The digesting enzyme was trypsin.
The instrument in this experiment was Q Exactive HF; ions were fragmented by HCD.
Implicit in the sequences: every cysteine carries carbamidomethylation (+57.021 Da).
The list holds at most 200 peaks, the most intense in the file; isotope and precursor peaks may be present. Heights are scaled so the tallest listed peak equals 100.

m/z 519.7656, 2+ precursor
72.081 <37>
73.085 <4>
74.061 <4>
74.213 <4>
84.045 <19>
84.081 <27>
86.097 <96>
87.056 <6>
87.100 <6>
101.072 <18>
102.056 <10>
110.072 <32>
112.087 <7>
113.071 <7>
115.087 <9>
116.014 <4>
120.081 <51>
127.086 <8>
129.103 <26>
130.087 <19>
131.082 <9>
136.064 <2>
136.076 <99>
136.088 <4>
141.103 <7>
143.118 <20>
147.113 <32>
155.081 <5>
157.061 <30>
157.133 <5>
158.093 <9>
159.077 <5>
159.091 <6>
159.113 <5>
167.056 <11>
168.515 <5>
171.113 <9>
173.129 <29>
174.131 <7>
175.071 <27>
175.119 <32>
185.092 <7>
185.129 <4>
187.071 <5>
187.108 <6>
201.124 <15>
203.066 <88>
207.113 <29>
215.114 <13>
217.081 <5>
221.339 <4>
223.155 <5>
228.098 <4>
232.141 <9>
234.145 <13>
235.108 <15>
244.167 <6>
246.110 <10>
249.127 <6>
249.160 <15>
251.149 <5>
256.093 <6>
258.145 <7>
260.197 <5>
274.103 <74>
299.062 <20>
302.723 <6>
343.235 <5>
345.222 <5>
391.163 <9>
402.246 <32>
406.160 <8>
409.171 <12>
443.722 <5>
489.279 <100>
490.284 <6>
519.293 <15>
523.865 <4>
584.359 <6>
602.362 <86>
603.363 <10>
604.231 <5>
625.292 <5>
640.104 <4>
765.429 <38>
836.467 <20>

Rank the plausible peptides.
SDAYLSGIGR - firm

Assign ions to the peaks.
489.279 y5+ | 136.076 imm(Y) | 86.097 imm(L/I) | 203.066 b2+ | 602.362 y6+ | 274.103 b3+ | 765.429 y7+ | 402.246 y4+ | 175.119 y1+ | 173.129 LS-CO internal | 207.113 AY-CO internal | 175.071 a2+ | 836.467 y8+ | 143.118 GI-CO internal | 201.124 LS internal | 235.108 AY internal | 215.114 y2-NH3+ | 246.110 a3+ | 603.363 y6+ M+1 | 171.113 GI internal | 158.093 y1-NH3+ | 232.141 y2+ | 112.087 imm(R-NH3) | 258.145 LSG internal | 174.131 LS-CO internal M+1 | 490.284 y5+ M+1 | 256.093 b3-H2O+ | 87.100 imm(L/I) M+1 | 159.077 DA-CO internal | 187.071 DA internal | 345.222 y3+

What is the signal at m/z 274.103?
That's b3+ at m/z 274.103, in other words the first 3 residues (SDA), charge 1+.

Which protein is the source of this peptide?
CUB-like domain-containing protein (dct-17, O02360, Caenorhabditis elegans), residues 435 to 444.

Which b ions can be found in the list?
b2 and b3.